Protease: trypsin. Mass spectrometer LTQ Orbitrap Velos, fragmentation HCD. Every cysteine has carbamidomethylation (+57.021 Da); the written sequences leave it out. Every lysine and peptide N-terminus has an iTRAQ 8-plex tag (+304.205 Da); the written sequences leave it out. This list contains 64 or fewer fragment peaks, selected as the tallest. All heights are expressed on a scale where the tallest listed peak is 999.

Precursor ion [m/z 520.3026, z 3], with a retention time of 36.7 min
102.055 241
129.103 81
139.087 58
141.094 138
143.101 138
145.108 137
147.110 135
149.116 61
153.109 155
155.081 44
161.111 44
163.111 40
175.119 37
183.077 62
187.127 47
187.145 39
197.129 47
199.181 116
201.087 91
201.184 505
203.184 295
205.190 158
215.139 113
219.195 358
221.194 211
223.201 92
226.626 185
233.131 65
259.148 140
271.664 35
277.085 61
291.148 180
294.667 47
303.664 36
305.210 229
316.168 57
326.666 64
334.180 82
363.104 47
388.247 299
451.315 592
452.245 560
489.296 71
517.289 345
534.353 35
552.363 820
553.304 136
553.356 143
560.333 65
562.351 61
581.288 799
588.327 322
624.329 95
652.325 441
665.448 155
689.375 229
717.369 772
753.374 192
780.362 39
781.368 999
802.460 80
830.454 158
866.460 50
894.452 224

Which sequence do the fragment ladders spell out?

Neutral precursor mass: 1557.886 Da, from m/z 520.3026 at charge 3+.

Reading from the C-terminal end, the y series starts at water plus a proton (19.018):
y1 451.315: +432.297 = K(+304.21)
y2 552.363: +101.048 = T
y3 665.448: +113.085 = L/I
Last y ion to whole peptide (MH+): 893.45 = a gap, left open

Beginning at a proton (1.007), read the b ions from the N-terminus:
b1 452.245: +451.238 = M(+15.99) with the terminal +304.21
b2 581.288: +129.043 = E
b3 652.325: +71.037 = A
b4 781.368: +129.043 = E
b5 894.452: +113.084 = L/I
MH+ minus water minus the last b ion: 646.43 = a gap, left open

Match = M(+15.99)EAELITK, mass (calc.) = 1557.890 Da. The ladders do not distinguish L from I.

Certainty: confident, 99%
Labelled peaks:
- b4+, 781.368
- y2+, 552.363
- b2+, 581.288
- b4-CH4SO+, 717.369
- y1+, 451.315
- b1+, 452.245
- b3+, 652.325
- b2-CH4SO+, 517.289
- b3-CH4SO+, 588.327
- immonium E, 102.055
- cleaved tag, 305.210
- b5+, 894.452
- a4+, 753.374
- b5-CH4SO+, 830.454
- y3+, 665.448
- a3+, 624.329
- a5+, 866.460
- y2-H2O+, 534.353